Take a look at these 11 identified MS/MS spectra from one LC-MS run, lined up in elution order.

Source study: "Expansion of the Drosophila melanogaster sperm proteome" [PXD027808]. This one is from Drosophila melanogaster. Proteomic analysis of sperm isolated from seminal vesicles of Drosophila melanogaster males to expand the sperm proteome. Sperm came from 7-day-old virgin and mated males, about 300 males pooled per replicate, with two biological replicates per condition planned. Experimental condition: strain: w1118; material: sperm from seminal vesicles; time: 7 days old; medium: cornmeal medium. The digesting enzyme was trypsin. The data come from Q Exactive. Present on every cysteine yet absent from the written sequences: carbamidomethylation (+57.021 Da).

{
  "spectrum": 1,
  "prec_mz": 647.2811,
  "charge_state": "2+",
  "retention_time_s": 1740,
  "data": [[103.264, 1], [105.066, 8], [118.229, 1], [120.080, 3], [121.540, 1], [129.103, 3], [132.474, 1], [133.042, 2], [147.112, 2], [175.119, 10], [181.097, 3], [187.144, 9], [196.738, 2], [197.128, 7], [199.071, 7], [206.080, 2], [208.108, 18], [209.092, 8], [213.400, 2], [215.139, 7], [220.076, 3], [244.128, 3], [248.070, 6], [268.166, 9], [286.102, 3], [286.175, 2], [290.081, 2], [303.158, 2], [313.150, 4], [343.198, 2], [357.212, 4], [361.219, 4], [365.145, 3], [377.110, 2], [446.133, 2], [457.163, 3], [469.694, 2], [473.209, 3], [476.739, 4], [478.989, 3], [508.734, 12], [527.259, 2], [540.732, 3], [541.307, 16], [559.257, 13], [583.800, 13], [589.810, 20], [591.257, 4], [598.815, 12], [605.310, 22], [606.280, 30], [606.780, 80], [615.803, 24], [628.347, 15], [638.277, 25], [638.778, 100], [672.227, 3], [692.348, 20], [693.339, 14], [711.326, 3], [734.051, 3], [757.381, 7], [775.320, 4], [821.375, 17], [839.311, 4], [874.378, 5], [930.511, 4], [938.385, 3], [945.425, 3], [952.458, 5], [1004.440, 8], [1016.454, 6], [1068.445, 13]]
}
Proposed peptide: QPSCESPM[Oxidation]SVR - confident
Mods: oxidation on M8
Calculated monoisotopic mass: 1292.5489 Da
Precursor mass error: -1.0 ppm
Fragment assignments:
638.778  p-NH3++
638.277  p-H2O++
605.310  y(5)+
692.348  y(6)+
208.108  b(2)-H2O+
821.375  y(7)+
541.307  y(5)-CH4SO+
1068.445  y(9)+
175.119  y(1)+
209.092  b(2)-NH3+
757.381  y(7)-CH4SO+
313.150  b(3)+
361.219  y(3)+
672.227  b(6)-NH3+
133.042  imm(C(cam))
303.158  y(5)++
377.110  internal-SCE

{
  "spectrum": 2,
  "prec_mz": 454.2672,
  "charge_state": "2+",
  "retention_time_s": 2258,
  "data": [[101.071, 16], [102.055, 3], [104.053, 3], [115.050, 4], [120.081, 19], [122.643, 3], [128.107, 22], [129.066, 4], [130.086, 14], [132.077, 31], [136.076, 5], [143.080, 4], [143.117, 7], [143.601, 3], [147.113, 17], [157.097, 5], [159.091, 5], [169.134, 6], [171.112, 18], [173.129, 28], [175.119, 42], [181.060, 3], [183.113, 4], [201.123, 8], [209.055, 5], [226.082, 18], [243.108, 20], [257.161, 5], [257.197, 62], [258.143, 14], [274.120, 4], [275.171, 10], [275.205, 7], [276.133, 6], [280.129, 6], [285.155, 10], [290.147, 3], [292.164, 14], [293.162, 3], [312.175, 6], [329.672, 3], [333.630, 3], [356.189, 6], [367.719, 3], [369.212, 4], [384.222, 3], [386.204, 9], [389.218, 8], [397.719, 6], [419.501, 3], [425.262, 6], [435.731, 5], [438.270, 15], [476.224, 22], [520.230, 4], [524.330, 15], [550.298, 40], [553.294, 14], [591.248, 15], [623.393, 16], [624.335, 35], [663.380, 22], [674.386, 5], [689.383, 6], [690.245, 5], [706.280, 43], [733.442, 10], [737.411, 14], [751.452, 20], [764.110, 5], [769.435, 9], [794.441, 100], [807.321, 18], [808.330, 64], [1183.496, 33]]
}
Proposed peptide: IGIADYKK - confident
Mods: none
Calculated monoisotopic mass: 906.5175 Da
Precursor mass error: +2.6 ppm
Fragment assignments:
794.441  y(7)+
257.197  y(2)-H2O+
624.335  y(5)+
171.112  b(2)+
147.113  y(1)+
438.270  y(3)+
130.086  y(1)-NH3+
553.294  y(4)+
737.411  y(6)+
389.218  y(7)-NH3++
275.205  y(2)+
143.117  a(2)+
397.719  y(7)++
136.076  imm(Y)
369.212  y(6)++
Likely interfering peptide: VTDDWDR/2 at m/z 453.70, with y(1)+ 175.119, b(2)+ 201.123, y(2)+ 290.147, y(3)+ 476.224, y(4)+ 591.248, y(5)+ 706.280, y(6)+ 807.321

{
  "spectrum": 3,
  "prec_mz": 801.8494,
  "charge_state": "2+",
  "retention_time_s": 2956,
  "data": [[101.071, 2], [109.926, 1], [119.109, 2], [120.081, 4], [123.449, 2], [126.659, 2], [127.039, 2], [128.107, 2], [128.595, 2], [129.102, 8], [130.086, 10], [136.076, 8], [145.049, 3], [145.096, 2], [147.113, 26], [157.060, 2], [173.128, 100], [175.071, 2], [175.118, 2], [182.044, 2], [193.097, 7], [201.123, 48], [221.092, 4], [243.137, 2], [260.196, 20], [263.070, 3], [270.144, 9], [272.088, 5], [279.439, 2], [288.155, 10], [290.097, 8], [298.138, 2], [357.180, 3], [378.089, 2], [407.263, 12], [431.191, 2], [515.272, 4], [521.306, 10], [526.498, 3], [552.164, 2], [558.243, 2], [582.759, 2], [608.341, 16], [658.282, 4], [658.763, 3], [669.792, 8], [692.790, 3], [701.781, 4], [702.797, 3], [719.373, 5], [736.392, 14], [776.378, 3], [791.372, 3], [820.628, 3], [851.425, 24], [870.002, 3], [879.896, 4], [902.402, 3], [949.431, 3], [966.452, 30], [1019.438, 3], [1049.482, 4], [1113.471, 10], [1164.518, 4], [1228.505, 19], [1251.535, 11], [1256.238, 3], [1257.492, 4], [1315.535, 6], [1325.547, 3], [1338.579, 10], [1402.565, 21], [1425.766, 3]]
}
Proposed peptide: SLSSDM[Oxidation]DDQSNFIK - confident
Mods: oxidation on M6
Calculated monoisotopic mass: 1601.6879 Da
Precursor mass error: -2.3 ppm
Fragment assignments:
173.128  a(2)+
201.123  b(2)+
966.452  y(8)+
147.113  y(1)+
851.425  y(7)+
1402.565  y(12)+
260.196  y(2)+
1228.505  y(10)+
608.341  y(5)+
736.392  y(6)+
407.263  y(3)+
1113.471  y(9)+
1338.579  y(12)-CH4SO+
130.086  y(1)-NH3+
288.155  b(3)+
521.306  y(4)+
270.144  b(3)-H2O+
129.102  y(1)-H2O+
669.792  y(12)-CH4SO++
290.097  internal-SSD
1315.535  y(11)+
272.088  internal-SSD-H2O
719.373  y(6)-NH3+
1164.518  y(10)-CH4SO+
120.081  imm(F)
658.282  y(11)++
1049.482  y(9)-CH4SO+
701.781  y(12)++
949.431  y(8)-NH3+
357.180  b(4)-H2O+
692.790  y(12)-H2O++
263.070  internal-DM[Oxidation]
157.060  internal-SS-H2O
175.071  internal-SS
101.071  imm(Q)

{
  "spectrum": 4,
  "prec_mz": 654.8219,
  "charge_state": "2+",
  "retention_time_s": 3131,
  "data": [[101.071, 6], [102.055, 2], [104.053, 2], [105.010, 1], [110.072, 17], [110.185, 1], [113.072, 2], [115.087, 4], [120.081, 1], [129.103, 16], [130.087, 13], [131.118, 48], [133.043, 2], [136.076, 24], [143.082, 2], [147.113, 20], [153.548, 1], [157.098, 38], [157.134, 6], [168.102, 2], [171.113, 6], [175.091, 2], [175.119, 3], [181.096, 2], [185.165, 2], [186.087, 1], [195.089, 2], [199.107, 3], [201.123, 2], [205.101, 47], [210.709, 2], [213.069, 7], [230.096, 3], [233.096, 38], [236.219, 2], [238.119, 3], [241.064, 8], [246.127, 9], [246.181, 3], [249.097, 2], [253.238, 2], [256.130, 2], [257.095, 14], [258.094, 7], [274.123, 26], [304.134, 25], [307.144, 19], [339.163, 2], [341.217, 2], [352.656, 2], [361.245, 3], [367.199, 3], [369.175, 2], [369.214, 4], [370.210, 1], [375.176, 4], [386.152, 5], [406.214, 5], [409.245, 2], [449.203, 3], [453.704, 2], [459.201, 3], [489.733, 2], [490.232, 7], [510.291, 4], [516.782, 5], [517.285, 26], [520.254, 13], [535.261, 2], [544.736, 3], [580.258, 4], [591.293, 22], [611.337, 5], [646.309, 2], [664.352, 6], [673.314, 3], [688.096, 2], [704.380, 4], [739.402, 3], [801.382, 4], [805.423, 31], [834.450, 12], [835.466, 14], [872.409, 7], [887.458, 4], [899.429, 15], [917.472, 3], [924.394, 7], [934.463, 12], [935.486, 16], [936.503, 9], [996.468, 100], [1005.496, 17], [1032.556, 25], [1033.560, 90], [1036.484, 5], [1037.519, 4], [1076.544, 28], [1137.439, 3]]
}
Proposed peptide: TMAAETLANVCK - fairly confident
Mods: only the fixed ones
Calculated monoisotopic mass: 1307.6214 Da
Precursor mass error: +6.0 ppm
Fragment assignments:
205.101  a(2)+
233.096  b(2)+
805.423  y(7)+
1076.544  y(10)+
274.123  internal-MAA
304.134  b(3)+
591.293  y(5)+
147.113  y(1)+
307.144  y(2)+
1005.496  y(9)+
129.103  y(1)-H2O+
130.087  y(1)-NH3+
520.254  y(4)+
934.463  y(8)+
406.214  y(3)+
704.380  y(6)+
375.176  b(4)+
133.043  imm(C(cam))
646.309  p-NH3++
104.053  imm(M)
102.055  imm(E)

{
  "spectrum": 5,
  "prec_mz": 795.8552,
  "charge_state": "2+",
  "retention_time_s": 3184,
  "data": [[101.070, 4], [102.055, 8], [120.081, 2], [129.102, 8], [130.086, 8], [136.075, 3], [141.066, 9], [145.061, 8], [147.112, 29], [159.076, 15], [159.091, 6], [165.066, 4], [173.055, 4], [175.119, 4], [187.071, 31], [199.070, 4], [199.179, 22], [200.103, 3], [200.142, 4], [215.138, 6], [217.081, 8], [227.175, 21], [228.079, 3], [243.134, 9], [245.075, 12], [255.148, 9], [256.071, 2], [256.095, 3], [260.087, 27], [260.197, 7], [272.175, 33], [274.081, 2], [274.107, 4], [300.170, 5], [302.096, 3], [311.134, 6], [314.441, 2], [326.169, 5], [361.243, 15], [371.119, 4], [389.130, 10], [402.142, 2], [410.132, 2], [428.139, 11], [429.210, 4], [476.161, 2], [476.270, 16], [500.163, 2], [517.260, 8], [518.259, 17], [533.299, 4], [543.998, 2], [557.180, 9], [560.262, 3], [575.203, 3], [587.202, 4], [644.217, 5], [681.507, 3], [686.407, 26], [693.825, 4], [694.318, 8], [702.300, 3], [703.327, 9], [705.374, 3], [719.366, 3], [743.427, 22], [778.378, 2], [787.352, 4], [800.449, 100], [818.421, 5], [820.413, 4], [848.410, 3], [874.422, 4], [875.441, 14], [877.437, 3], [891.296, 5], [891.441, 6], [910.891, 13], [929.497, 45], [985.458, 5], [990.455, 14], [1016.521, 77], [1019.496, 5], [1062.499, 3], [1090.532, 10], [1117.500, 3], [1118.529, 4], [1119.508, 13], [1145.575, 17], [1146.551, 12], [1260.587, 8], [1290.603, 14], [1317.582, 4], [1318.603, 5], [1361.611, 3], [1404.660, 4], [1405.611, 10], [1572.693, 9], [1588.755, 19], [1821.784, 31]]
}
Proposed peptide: GESGDESEGGPLDTLK - fairly confident
Mods: none
Calculated monoisotopic mass: 1589.7057 Da
Precursor mass error: -6.2 ppm
Fragment assignments:
800.449  y(8)+
1016.521  y(10)+
929.497  y(9)+
187.071  b(2)+
147.112  y(1)+
260.087  internal-SGD
686.407  y(6)+
743.427  y(7)+
1145.575  y(11)+
476.270  y(4)+
361.243  y(3)+
159.076  a(2)+
245.075  internal-DE
428.139  b(5)-H2O+
389.130  internal-ESGD
557.180  b(6)-H2O+
129.102  y(1)-H2O+
1260.587  y(12)+
130.086  y(1)-NH3+
694.318  y(14)-NH3++
145.061  internal-SG
217.081  internal-ES
102.055  imm(E)
260.197  y(2)+
215.138  internal-TL
644.217  b(7)-H2O+
326.169  internal-PLD
274.107  b(3)+
787.352  p-NH3++
1404.660  y(14)+
173.055  internal-GD
199.070  internal-ES-H2O
693.825  y(14)-H2O++
575.203  b(6)+
302.096  internal-GDE
256.095  b(3)-H2O+

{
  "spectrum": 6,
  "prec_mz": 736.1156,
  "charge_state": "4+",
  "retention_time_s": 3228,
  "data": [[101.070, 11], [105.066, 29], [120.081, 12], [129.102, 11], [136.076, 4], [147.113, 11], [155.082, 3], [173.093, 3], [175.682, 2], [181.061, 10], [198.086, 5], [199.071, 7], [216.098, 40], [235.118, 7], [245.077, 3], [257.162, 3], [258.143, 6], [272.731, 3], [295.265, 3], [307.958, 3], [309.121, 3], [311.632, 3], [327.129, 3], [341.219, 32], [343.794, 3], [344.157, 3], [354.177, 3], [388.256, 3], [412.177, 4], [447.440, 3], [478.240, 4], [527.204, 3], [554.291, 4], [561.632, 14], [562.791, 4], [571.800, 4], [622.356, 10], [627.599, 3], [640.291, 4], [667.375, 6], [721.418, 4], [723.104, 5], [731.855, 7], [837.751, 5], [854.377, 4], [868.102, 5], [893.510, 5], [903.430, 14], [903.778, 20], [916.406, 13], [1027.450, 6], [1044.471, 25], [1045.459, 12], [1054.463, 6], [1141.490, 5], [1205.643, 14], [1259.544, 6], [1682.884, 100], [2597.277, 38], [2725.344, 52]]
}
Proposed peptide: SQQSQQSDRVDPHDKPSQTAVSFLQK - fairly confident
Mods: none
Calculated monoisotopic mass: 2940.4326 Da
Precursor mass error: +0.2 ppm
Fragment assignments:
1682.884  y(15)+
216.098  b(2)+
561.632  y(15)+++
1205.643  y(11)+
1045.459  b(9)+
120.081  imm(F)
129.102  y(1)-H2O+
147.113  y(1)+
101.070  imm(Q)
622.356  y(5)+
199.071  b(2)-NH3+
731.855  p-NH3++++
235.118  internal-PH
1259.544  b(11)+
667.375  y(12)++
258.143  y(2)-NH3+
1027.450  b(9)-H2O+
893.510  y(8)+
198.086  b(2)-H2O+
837.751  y(22)+++
721.418  y(6)+
478.240  internal-PHDK
344.157  b(3)+
327.129  b(3)-NH3+
257.162  y(2)-H2O+
388.256  y(3)+
173.093  internal-TA
155.082  internal-TA-H2O

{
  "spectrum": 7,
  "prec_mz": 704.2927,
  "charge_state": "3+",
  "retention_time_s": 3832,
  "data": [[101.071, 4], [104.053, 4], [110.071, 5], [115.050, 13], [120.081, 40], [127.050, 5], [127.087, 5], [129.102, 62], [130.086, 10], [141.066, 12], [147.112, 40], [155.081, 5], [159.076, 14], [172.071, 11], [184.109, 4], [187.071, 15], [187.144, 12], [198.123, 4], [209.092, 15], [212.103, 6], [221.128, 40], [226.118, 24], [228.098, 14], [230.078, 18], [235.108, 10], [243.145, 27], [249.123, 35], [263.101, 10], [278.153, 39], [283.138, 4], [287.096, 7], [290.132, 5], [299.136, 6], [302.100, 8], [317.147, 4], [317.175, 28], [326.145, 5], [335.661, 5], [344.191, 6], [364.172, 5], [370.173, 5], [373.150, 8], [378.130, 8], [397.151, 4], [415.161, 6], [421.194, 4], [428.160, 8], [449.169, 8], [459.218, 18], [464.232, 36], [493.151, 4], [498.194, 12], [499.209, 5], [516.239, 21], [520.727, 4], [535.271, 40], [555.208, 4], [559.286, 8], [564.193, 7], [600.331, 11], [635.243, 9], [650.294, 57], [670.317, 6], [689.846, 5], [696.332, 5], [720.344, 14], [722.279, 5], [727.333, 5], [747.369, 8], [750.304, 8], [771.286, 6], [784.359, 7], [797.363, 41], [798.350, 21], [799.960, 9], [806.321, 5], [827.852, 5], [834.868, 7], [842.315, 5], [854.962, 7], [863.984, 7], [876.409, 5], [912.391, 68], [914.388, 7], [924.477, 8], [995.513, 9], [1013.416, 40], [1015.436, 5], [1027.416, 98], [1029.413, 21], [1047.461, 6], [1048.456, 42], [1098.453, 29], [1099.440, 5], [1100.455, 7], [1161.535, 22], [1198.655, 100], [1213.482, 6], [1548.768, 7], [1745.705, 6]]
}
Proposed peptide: NKTDGPGGGGGDADDFDAWMK - fairly confident
Mods: none
Calculated monoisotopic mass: 2109.8698 Da
Precursor mass error: -6.4 ppm
Fragment assignments:
1027.416  y(8)+
912.391  y(7)+
129.102  y(1)-H2O+
650.294  y(5)+
797.363  y(6)+
147.112  y(1)+
535.271  y(4)+
120.081  imm(F)
1013.416  b(12)+
278.153  y(2)+
464.232  y(3)+
1098.453  y(9)+
243.145  b(2)+
226.118  b(2)-NH3+
516.239  b(5)+
459.218  b(4)+
230.078  internal-GGD
187.071  internal-DA
159.076  internal-DA-CO
115.050  internal-GG
172.071  internal-GGG
263.101  internal-DF
130.086  y(1)-NH3+
235.108  internal-DF-CO
373.150  internal-DAW
378.130  internal-DDF
449.169  internal-ADDF
302.100  internal-DAD
784.359  b(9)+
287.096  internal-GGGD
1213.482  y(10)+
344.191  b(3)+
670.317  b(7)+
212.103  internal-GPG
499.209  b(5)-NH3+
127.087  internal-GP-CO
727.333  b(8)+
155.081  internal-GP
364.172  b(8)++
335.661  b(7)++
326.145  internal-PGGGG
104.053  imm(M)
421.194  b(10)++

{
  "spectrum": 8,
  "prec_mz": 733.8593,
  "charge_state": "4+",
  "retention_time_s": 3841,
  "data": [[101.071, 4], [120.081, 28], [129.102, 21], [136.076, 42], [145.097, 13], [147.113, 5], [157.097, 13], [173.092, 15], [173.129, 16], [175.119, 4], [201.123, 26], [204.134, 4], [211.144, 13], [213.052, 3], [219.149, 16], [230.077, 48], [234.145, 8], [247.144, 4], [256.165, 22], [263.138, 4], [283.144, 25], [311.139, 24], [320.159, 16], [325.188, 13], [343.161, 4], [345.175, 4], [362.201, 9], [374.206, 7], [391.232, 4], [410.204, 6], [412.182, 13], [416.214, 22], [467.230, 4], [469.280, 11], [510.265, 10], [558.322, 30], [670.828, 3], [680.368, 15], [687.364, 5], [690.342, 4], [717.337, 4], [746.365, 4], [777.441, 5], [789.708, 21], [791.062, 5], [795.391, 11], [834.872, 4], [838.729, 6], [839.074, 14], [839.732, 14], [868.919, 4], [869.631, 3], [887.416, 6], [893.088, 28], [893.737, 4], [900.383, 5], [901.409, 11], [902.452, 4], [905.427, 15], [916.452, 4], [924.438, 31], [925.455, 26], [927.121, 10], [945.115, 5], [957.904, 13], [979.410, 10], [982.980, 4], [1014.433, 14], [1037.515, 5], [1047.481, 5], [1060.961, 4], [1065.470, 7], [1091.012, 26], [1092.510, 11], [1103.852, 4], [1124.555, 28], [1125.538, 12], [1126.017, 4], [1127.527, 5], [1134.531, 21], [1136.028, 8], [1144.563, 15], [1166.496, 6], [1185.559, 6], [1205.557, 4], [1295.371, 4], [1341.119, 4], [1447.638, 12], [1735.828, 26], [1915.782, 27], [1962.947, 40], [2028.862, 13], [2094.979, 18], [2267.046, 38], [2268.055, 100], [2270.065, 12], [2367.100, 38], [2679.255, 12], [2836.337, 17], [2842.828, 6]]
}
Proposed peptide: VGVYFVSSMNLNRPHGEETQEPVQSK - confident
Mods: none
Calculated monoisotopic mass: 2931.4185 Da
Precursor mass error: -3.5 ppm
Fragment assignments:
2268.055  y(20)+
136.076  imm(Y)
1962.947  y(17)+
2367.100  y(21)+
558.322  y(5)+
120.081  imm(F)
893.088  y(23)+++
1091.012  y(19)++
1735.828  y(15)+
256.165  b(3)+
129.102  a(2)+
789.708  y(21)+++
1134.531  y(20)++
320.159  internal-GVY
173.092  y(3)-NH3++
157.097  b(2)+
325.188  internal-PVQ
1125.538  y(20)-H2O++
362.201  y(3)+
234.145  y(2)+
838.729  y(22)+++
410.204  internal-VYF
687.364  y(6)+
147.113  y(1)+
1047.481  y(18)++
945.115  y(25)+++
916.452  y(16)-NH3++
1341.119  b(24)-H2O++
1126.017  y(20)-NH3++
467.230  internal-GVYF
101.071  imm(Q)
345.175  y(3)-NH3+

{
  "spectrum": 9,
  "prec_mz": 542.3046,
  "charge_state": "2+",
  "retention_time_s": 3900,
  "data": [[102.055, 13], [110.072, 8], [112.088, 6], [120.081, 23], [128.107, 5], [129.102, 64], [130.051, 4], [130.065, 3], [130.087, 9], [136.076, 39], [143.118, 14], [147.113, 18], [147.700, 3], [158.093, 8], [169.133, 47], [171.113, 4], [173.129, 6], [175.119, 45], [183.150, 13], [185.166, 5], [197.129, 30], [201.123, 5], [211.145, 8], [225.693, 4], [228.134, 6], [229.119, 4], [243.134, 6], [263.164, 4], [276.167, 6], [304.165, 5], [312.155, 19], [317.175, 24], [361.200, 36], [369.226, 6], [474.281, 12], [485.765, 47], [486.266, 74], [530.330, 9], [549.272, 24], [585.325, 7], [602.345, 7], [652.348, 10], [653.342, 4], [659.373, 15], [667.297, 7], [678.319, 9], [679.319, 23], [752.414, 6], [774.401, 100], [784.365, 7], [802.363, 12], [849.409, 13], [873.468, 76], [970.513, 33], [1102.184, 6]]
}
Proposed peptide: IPVDELLER - confident
Mods: none
Calculated monoisotopic mass: 1082.5972 Da
Precursor mass error: -2.3 ppm
Fragment assignments:
774.401  y(6)+
873.468  y(7)+
485.765  y(8)++
175.119  y(1)+
970.513  y(8)+
312.155  internal-PVD
659.373  y(5)+
183.150  a(2)+
102.055  imm(E)
530.330  y(4)+
211.145  b(2)+
158.093  y(1)-NH3+
112.088  imm(R-NH3)
304.165  y(2)+

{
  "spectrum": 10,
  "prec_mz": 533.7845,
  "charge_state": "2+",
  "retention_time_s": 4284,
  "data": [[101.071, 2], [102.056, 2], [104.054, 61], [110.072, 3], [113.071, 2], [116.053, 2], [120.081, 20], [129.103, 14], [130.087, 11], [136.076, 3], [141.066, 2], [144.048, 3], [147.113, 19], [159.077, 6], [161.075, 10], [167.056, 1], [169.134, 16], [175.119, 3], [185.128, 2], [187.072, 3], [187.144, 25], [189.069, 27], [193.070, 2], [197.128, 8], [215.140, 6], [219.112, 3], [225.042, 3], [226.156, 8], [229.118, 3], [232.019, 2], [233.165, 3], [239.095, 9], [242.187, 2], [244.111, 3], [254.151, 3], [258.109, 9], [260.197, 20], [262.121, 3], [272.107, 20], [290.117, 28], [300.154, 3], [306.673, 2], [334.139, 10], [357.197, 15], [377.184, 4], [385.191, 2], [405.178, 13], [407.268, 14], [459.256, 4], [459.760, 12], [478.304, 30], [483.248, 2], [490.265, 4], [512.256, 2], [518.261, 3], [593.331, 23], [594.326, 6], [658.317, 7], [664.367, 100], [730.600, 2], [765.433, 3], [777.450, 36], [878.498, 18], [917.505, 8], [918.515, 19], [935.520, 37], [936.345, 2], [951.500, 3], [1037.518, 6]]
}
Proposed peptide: MGTIADAFLK - confident
Mods: none
Calculated monoisotopic mass: 1065.5529 Da
Precursor mass error: +1.5 ppm
Fragment assignments:
664.367  y(6)+
104.054  imm(M)
935.520  y(9)+
777.450  y(7)+
478.304  y(4)+
290.117  b(3)+
189.069  b(2)+
187.144  internal-TI-CO
593.331  y(5)+
120.081  imm(F)
272.107  b(3)-H2O+
260.197  y(2)+
147.113  y(1)+
878.498  y(8)+
129.103  y(1)-H2O+
407.268  y(3)+
405.178  internal-ADAF
130.087  y(1)-NH3+
334.139  internal-DAF
161.075  a(2)+
258.109  internal-ADA
197.128  internal-TI-H2O
917.505  y(9)-H2O+
159.077  internal-GT
215.140  internal-TI
459.256  y(9)-H2O++
219.112  internal-AF
187.072  internal-AD
300.154  internal-IAD
262.121  a(3)+
385.191  b(4)-H2O+
242.187  y(2)-H2O+
185.128  internal-IA
141.066  internal-GT-H2O

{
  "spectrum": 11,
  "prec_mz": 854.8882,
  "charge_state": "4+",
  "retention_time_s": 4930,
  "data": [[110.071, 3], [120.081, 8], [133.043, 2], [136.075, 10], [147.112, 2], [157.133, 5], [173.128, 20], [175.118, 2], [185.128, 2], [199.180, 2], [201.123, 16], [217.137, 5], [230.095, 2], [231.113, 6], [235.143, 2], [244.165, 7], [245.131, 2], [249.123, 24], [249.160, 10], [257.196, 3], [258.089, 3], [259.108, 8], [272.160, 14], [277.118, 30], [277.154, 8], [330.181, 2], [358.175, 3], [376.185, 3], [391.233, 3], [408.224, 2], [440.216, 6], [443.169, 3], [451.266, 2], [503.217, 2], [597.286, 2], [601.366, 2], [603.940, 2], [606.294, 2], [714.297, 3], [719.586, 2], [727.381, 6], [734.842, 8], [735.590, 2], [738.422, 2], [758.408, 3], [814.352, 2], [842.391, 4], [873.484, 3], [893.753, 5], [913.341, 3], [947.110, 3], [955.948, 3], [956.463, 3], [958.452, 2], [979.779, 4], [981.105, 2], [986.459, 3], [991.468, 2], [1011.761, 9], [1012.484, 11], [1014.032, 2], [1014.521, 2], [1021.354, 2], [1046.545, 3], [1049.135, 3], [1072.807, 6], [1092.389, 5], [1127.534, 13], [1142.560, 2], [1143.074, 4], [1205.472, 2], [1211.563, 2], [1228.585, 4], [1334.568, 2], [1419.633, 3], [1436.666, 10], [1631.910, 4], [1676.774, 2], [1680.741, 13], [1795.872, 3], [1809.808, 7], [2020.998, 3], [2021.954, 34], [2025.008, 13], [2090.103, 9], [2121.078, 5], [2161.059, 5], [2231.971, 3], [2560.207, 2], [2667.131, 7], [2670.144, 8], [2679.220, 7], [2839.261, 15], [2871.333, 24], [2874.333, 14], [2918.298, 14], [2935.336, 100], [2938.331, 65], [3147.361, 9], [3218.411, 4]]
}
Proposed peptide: SLAIGFCPSHDGGYFMYDCQEKDHPLFPK - fairly confident
Mods: only the fixed ones
Calculated monoisotopic mass: 3415.5100 Da
Precursor mass error: +4.0 ppm
Fragment assignments:
173.128  a(2)+
201.123  b(2)+
272.160  b(3)+
136.075  imm(Y)
120.081  imm(F)
244.165  y(2)+
1072.807  y(27)+++
110.071  imm(H)
2231.971  y(18)+
1049.135  y(26)+++
391.233  y(3)+
738.422  y(6)+
133.043  imm(C(cam))
147.112  y(1)+
1334.568  y(22)++
601.366  y(5)+
1676.774  y(13)+